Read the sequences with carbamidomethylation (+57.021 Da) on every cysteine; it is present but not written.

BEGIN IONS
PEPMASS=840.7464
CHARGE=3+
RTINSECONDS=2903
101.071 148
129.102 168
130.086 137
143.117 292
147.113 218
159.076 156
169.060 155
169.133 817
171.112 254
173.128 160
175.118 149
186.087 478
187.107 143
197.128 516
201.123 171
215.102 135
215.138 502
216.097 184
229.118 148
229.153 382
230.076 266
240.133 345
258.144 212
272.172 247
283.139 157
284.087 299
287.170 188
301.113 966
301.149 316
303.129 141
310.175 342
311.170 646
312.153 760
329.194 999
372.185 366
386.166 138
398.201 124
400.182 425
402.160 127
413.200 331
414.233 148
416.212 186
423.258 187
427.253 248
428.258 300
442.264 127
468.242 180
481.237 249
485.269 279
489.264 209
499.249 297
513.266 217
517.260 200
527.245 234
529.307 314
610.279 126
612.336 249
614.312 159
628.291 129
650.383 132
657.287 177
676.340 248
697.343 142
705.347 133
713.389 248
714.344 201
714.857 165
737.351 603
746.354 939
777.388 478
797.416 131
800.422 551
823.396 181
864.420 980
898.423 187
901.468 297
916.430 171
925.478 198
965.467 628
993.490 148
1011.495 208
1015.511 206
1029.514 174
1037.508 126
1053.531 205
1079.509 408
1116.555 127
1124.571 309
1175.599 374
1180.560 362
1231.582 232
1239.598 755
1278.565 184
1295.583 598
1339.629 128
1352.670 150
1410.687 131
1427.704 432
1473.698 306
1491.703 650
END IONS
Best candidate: GQDVLTTSGGIPVDTNTSTM(+15.99)TVGPR [99%]
Chemical formula: C103H174N30O41S; Precursor error: +0.0 ppm; Backbone bonds with an ion: 19 of 24; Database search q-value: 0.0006; Measured neutral mass: 2519.217 Da
Explained peaks:
mz,ion
101.07,Q immonium
143.12,int. GI-CO
169.06,b2-NH3
169.13,int. PV-CO
171.11,int. GI
173.13,int. TV-CO
175.12,y1
186.09,b2
187.11,int. DV-CO
197.13,int. PV
201.12,int. TV
215.10,int. DV
215.14,int. LT
216.10,int. TN
240.13,int. TVG-H2O
258.14,int. TVG
272.17,y2
284.09,b3-NH3
301.11,b3
303.13,int. NTS
312.15,int. PVD
329.19,y3
372.19,a4
400.18,b4
413.20,int. PVDT
428.26,y4
485.27,a5
513.27,b5
527.25,int. PVDTN
529.31,y5
614.31,b6
628.29,int. PVDTNT
676.34,y6
697.34,b7-H2O
713.39,y7-CH4SO
737.35,y14-H2O++
746.35,y14++
777.39,y7
800.42,y8-CH4SO
864.42,y8
898.42,b10-H2O
901.47,y9-CH4SO
916.43,b10
965.47,y9
1011.50,b11-H2O
1015.51,y10-CH4SO
1029.51,b11
1079.51,y10
1116.56,y11-CH4SO
1180.56,y11
1231.58,y12-CH4SO
1278.57,y12-NH3
1295.58,y12
1427.70,y14-CH4SO
1473.70,y14-H2O
1491.70,y14

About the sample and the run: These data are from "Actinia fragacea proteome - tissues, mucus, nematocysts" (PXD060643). Species: Actinia fragacea. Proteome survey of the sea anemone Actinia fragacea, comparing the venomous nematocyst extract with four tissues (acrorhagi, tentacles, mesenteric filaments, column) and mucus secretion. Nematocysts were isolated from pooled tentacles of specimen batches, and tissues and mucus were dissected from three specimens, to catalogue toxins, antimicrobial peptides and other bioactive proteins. Digested with trypsin. Source instrument: Q Exactive HF.